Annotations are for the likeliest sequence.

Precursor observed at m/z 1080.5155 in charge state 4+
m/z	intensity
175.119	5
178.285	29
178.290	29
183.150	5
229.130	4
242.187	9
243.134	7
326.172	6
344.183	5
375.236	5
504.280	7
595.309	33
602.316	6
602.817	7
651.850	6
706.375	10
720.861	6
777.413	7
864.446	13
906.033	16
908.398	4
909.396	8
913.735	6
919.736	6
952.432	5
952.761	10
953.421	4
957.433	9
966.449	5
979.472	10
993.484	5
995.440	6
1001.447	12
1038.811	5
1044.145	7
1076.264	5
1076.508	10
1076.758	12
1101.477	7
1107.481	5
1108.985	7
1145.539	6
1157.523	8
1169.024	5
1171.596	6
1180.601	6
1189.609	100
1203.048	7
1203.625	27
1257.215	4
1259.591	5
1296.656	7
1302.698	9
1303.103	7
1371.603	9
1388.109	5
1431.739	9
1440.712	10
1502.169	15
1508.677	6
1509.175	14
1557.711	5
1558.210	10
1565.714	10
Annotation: none made
Top candidate: no peptide assigned
Neutral mass: 4318.033 Da

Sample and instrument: Source organism: Escherichia coli. Digestion was done with trypsin. Note that the data were acquired on Orbitrap Fusion Lumos with HCD fragmentation.